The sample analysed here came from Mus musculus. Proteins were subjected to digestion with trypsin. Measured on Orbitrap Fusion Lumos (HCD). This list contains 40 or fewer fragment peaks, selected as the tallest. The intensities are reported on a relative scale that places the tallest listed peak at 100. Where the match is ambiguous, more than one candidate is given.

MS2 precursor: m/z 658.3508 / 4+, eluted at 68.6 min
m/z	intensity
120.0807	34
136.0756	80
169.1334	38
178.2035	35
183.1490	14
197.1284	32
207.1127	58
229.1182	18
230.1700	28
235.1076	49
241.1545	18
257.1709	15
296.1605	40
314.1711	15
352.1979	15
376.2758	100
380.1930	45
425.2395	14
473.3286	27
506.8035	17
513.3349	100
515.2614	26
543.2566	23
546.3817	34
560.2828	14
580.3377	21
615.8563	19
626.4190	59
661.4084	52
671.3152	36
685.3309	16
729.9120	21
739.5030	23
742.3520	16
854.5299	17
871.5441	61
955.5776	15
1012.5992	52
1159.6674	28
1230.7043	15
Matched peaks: y1 +K[TMT6plex] (376.28); y2 +H (513.33); y2++ (257.17); y3 +L (626.42); y4 +I (739.50); y5 +D (854.53); y6 +T (955.58); y7 +G (1012.60); y7++ (506.80); y8 +F (1159.67); y8++ (580.34); y9 +A (1230.70); y9++ (615.86); y11++ +VE (729.91); b2 +AY (235.11); b8 (685.33); a2 (207.11); PV-CO internal (169.13); PV internal (197.13); VE internal (229.12); PGGPA internal (380.19); PVVE internal (425.24); PGGPAY internal (543.26); imm(F) (120.08); imm(Y) (136.08); tag ion (230.17)
Best hit: AYAPGGPAYQPVVEAFGTDILHK[TMT6plex] - 99%
Mods: a TMT 6/10/11-plex tag on K23; Chemical formula: C120[13C]4H185N28[15N]O34; Cleavages seen: 12 of 22; Taxon: Mus musculus; Observed mass: 2629.374 Da